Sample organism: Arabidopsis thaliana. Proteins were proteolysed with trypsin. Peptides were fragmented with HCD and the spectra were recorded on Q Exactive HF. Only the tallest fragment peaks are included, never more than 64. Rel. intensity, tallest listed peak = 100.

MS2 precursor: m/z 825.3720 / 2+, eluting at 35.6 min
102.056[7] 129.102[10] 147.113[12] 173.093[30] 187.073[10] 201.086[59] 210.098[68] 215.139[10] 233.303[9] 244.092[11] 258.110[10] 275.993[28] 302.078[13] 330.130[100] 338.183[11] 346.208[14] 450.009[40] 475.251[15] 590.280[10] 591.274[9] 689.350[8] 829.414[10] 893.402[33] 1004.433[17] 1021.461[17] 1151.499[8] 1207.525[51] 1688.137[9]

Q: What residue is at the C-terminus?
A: Lysine, i.e. K.

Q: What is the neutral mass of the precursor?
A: The calculation (m/z − 1.00728) × 2 returns 1648.729 Da.

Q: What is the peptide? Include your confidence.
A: AEELGEQGM(+15.99)VDEAQK (prob. 99%)

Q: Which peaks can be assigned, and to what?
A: 330.13 = b3+; 201.09 = b2+; 1207.53 = y11+; 893.40 = y8+; 173.09 = a2+; 1021.46 = y9+; 1004.43 = y9-NH3+; 475.25 = y4+; 346.21 = y3+; 147.11 = y1+; 187.07 = int. GE; 258.11 = int. EQ; 129.10 = y1-H2O+; 590.28 = y5+; 689.35 = y6+; 102.06 = Imm-E

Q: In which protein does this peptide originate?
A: (thale cress) hypothetical protein (AT9943_LOCUS19392, A0A7G2FBI3), residues 217 to 231; number of other genes with the same peptide: 4.

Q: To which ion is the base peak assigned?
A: You are looking at b3+ at m/z 330.130, which corresponds to the first 3 residues (AEE), charge 1+.